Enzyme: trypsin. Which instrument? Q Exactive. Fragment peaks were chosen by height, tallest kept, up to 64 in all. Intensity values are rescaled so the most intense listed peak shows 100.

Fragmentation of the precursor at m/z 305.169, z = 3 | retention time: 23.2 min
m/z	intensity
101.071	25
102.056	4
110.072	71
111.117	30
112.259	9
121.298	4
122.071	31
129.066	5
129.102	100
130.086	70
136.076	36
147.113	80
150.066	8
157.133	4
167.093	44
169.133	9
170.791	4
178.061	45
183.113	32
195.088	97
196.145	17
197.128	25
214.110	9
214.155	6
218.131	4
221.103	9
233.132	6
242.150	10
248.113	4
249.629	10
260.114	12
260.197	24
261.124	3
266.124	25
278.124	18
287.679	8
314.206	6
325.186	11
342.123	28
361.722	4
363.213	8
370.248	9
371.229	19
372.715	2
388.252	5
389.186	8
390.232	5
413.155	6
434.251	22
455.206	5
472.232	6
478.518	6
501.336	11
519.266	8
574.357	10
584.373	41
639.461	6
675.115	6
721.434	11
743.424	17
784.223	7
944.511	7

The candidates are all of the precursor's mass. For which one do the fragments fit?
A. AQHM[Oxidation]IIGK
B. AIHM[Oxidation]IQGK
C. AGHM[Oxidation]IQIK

C

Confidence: 99%
Fragment annotation:
101.071: a2
110.072: imm. H
129.066: b2
129.102: y1-H2O
130.086: y1-NH3
147.113: y1
248.113: b3-H2O
260.197: y2
266.124: b3
342.123: int. GHM[Oxidation]
371.229: y3-NH3
388.252: y3
389.186: int. M[Oxidation]IQ
413.155: b4
455.206: int. GHM[Oxidation]I
501.336: y4
584.373: y5-CH4SO
721.434: y6-CH4SO